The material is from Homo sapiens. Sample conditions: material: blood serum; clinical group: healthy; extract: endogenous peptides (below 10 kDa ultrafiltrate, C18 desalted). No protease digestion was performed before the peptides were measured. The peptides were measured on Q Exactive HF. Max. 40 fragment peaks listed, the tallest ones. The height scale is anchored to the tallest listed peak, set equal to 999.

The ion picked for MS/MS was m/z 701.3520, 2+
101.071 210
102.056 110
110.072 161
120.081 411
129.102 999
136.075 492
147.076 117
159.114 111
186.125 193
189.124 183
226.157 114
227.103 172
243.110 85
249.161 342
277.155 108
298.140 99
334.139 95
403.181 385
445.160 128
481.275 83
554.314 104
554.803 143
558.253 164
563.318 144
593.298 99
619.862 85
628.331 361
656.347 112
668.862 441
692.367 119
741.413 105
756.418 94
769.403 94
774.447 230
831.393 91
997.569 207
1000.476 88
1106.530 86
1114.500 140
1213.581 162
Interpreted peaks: imm Q (101.071); y2 (189.124); b5 (558.253); b11 (1213.581); b10 (1114.500); b4 (445.160); imm E (102.056); b9 (1000.476)
Candidate: SDNQLQEGKNVIG (fairly high, 90%)
Modifications: none; Elemental formula: C57H96N18O23; Theoretical neutral mass: 1400.6896 Da; Bonds covered: 5 of 12; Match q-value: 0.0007; From protein: Transgelin-2 (TAGLN2, P37802); Position in protein: 163-175; Organism: Homo sapiens
Further peaks fit a co-eluting peptide: YLQGAKIPKPEAS, 2+, precursor 701.39. Ions: b2 (277.155); y4 (403.181); y6 (628.331); y7 (741.413); b7 (774.447); y10 (997.569)